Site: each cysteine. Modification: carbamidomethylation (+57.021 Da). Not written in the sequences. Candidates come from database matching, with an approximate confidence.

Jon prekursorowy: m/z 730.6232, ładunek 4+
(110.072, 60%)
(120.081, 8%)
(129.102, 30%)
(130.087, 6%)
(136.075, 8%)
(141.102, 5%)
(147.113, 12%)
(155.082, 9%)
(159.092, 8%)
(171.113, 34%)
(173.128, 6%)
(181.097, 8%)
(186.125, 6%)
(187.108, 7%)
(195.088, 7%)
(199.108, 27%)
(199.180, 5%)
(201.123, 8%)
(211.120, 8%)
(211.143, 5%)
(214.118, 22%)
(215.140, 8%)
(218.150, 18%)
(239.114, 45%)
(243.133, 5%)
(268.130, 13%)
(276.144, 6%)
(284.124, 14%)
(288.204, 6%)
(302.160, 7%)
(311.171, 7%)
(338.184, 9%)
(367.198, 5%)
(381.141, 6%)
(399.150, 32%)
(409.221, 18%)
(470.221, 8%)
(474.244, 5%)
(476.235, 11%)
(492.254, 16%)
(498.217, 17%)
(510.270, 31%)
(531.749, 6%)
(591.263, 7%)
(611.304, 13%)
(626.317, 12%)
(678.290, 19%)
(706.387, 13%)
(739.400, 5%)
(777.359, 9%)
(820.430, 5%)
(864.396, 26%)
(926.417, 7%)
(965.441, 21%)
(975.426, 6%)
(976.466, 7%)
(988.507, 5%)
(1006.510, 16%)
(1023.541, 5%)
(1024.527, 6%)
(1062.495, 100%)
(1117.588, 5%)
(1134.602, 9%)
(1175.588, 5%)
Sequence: HTVATPVNWKPGEDVIIPTSVSDEEAK
Assignment confidence: 0.99
Competing matches: nothing close
Modified residues: none
Precursor mass error: -0.8 ppm
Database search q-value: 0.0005
Protein's organism: Cupriavidus necator
Measured neutral mass: 2918.464 Da
Order not fixed by the main ion series: H1-T2, P6-V7, P11-I16
Fragment ions:
| m/z | ion |
|---|---|
| 110.07 | immonium H |
| 129.10 | y_1-H2O |
| 130.09 | y_1-NH3 |
| 147.11 | y_1 |
| 155.08 | internal PG |
| 159.09 | immonium W |
| 171.11 | internal VA |
| 181.10 | internal TP-H2O |
| 186.13 | internal VN-CO |
| 187.11 | internal SV |
| 199.11 | internal TP |
| 201.12 | y_2-NH3 |
| 211.12 | a_2 |
| 211.14 | internal IP |
| 214.12 | internal VN |
| 218.15 | y_2 |
| 239.11 | b_2 |
| 284.12 | internal PGE |
| 311.17 | internal PVN |
| 338.18 | b_3 |
| 399.15 | internal PGED |
| 409.22 | b_4 |
| 476.24 | y_4 |
| 492.25 | b_5-H2O |
| 498.22 | internal PGEDV |
| 510.27 | b_5 |
| 531.75 | y_10++ |
| 591.26 | y_5 |
| 611.30 | internal PGEDVI |
| 678.29 | y_6 |
| 706.39 | b_7 |
| 777.36 | y_7 |
| 820.43 | b_8 |
| 864.40 | y_8 |
| 965.44 | y_9 |
| 988.51 | b_9-H2O |
| 1006.51 | b_9 |
| 1062.50 | y_10 |
| 1117.59 | b_10-NH3 |
| 1134.60 | b_10 |
| 1175.59 | y_11 |

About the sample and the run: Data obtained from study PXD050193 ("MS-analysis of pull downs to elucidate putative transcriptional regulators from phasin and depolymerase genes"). Sample origin: Cupriavidus necator H16. Sample details: strain: Re2058/pCB113 (derived from H16); material: promoter pull-down eluate from crude protein extract; medium: mineral salts medium with canola oil and urea; treatment: promoter DNA pull-down. Digested with trypsin. Source instrument: Q Exactive HF. Where isotope peaks gave a fragment's charge, it was converted to its singly charged m/z.